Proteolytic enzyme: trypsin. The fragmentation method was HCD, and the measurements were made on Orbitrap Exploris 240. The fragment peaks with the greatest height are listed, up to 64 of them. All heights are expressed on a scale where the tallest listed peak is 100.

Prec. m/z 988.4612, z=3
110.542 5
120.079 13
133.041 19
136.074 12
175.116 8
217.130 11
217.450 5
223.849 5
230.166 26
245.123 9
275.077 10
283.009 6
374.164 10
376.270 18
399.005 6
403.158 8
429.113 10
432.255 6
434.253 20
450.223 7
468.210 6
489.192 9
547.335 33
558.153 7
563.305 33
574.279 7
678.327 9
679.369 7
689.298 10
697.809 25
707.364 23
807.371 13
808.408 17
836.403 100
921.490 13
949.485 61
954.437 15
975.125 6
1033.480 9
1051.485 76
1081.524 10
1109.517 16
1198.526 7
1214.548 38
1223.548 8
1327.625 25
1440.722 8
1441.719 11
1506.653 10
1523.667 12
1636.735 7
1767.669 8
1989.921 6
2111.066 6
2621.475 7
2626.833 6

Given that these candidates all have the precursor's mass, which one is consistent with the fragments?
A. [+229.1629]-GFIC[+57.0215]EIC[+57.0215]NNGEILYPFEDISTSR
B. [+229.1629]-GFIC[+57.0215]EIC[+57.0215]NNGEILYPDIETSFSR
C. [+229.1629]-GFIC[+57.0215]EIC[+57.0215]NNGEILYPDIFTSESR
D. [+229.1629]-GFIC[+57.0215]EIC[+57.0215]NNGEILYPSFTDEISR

A
Counting the matched b and y ions gives 16 for A, 13 for B, 13 for C and 13 for D.

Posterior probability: 0.99
Marked peaks: y1 at 175.116, y4 at 450.223, y5 at 563.305, y6 at 678.327, y7 at 807.371, y8 at 954.437, y9 at 1051.485, y10 at 1214.548, y11 at 1327.625, y12 at 1440.722, b2 at 434.253, b3 at 547.335, b4 at 707.364, b5 at 836.403, b6 at 949.485, b7 at 1109.517, b8 at 1223.548, b11 at 1523.667, b12 at 1636.735, y2-NH3 at 245.123, y9-H2O at 1033.480, a4 at 679.369, a5 at 808.408, a6 at 921.490, a7 at 1081.524, internal C[+57.0215]N at 275.077, internal PFE at 374.164, internal IC[+57.0215]E at 403.158, internal PFED at 489.192, internal PFEDIS at 689.298, F immonium at 120.079, C(cam) immonium at 133.041, Y immonium at 136.074, cleaved tag at 230.166, y12 iso1 at 1441.719